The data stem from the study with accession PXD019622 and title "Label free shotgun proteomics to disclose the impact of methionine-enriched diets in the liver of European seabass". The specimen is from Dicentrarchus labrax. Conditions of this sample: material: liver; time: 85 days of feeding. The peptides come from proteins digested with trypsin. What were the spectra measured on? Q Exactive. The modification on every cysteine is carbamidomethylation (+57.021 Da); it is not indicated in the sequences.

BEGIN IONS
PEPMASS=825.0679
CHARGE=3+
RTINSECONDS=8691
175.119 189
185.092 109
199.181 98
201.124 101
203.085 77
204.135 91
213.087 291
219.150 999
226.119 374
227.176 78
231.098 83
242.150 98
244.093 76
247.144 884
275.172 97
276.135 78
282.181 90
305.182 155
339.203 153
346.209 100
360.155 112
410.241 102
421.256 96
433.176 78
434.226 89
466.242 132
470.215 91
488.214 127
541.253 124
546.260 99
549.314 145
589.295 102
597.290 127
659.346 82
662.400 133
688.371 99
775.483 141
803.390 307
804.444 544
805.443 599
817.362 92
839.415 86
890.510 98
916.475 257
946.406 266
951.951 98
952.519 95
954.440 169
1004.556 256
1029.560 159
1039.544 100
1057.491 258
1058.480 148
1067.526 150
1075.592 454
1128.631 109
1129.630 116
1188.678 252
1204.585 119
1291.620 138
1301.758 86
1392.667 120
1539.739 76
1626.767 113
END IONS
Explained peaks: 305.18 is y3 +SAK, 434.23 is y4 +E, 597.29 is y5 +Y, 839.42 is y7 +EL, 954.44 is y8 +D, 1067.53 is y9 +I, 1204.59 is y10 +H, 1291.62 is y11 +S, 1392.67 is y12 +T, 1539.74 is y13 +F, 1626.77 is y14 +S, 1057.49 is y18^2+, 247.14 is b2 +FV, 201.12 is y2-NH3, 219.15 is a2, 360.16 is int(PDF), 488.21 is int(PDFQ)
Peptide matches:
#1 FVIPDFQSFTSHIDELYESAK (99%)
Monoisotopic mass: 2472.1849 Da | Backbone bonds with an ion: 13 of 20 | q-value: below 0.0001 | Organism: Dicentrarchus labrax | Precursor neutral mass: 2472.182 Da | Order not fixed by the main ion series: F1-V2, P4-Q7, E15-L16, S19-K21